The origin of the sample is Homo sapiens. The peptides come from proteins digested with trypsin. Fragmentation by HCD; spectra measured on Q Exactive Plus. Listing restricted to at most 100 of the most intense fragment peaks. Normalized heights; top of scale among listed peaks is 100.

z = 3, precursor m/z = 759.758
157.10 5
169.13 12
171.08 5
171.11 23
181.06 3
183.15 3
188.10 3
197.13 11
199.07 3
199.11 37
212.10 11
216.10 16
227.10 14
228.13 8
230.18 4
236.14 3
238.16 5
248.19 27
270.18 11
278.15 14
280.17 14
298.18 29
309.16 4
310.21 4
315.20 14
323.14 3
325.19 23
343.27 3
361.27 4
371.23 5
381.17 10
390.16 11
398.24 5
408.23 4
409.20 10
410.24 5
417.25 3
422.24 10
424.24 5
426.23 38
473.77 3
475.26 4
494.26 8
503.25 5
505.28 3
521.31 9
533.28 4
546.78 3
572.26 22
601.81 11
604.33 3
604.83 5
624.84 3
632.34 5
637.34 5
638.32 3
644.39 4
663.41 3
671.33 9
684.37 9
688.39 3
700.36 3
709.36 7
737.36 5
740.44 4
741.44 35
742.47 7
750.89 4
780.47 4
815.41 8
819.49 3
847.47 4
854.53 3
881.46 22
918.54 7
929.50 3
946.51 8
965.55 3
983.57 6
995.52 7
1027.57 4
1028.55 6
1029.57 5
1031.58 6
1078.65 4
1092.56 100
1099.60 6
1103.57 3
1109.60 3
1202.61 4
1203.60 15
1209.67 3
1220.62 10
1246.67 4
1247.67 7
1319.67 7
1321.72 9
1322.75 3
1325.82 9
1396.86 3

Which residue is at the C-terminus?
Lysine, written K.

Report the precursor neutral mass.
2276.252 Da, obtained as 3 × (m/z − 1.00728).

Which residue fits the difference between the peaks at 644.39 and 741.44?
A residue mass of 97.05, that of proline (P), matches the observed gap of 97.05.

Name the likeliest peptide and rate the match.
TNPEYIYAPLK(+4)EIPPADIPK(+4)
Conf.: 99%

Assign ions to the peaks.
m/z 188.10: a(2)+
m/z 199.07: b(2)-NH3+
m/z 216.10: b(2)+
m/z 230.18: y(2)-H2O+
m/z 248.19: y(2)+
m/z 361.27: y(3)+
m/z 371.23: y(7)++
m/z 644.39: y(6)+
m/z 663.41: y(12)++
m/z 741.44: y(7)+
m/z 780.47: y(14)++
m/z 854.53: y(8)+
m/z 918.54: y(16)++
m/z 965.55: y(9)-H2O+
m/z 983.57: y(9)+
m/z 1031.58: y(18)++
m/z 1325.82: y(12)+
m/z 1396.86: y(13)+

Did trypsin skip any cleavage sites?
None were missed.

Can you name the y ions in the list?
y2, y3, y6, y7, y8, y9, y12, y13, y14, y16 and y18.

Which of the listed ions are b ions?
b2.